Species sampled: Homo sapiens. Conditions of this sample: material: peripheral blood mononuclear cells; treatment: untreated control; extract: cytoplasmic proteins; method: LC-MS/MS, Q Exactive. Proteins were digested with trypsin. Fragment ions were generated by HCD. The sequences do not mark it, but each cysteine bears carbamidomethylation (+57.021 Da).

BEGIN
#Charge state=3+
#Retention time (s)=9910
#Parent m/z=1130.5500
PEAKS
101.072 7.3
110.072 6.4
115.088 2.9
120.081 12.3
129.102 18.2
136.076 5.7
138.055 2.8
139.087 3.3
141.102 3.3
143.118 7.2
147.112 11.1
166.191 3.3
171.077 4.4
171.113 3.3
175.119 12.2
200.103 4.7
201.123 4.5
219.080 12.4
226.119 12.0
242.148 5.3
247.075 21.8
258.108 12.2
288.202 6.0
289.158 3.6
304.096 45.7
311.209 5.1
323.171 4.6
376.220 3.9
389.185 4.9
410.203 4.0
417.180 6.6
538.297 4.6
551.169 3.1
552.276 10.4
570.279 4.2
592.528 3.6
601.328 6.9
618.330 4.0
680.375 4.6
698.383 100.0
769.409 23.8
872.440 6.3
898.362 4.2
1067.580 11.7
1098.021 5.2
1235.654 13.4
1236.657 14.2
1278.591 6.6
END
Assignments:
ion	m/z
y1	147.112
y4	376.220
y6	601.328
y7	698.383
y8	769.409
y11	1067.580
y13	1235.654
y13++	618.330
b2	247.075
b3	304.096
b4	417.180
y1-H2O	129.102
y2-NH3	201.123
y7-H2O	680.375
a2	219.080
a4	389.185
GL-CO internal	143.118
GL internal	171.113
QA internal	200.103
PQ internal	226.119
LQ internal	242.148
QE internal	258.108
PPQ internal	323.171
PPQS internal	410.203
PAGIQA internal	538.297
PPQSAA internal	552.276
Imm-Q	101.072
Imm-H	110.072
y13 isotope	1236.657
Shortlist:
1) DMGLQEMAGQLQAATHQGSGAAPAGIQAPPQSAAK via the M+1 peak (medium)
Neutral mass: 3388.628 Da (M+1 peak)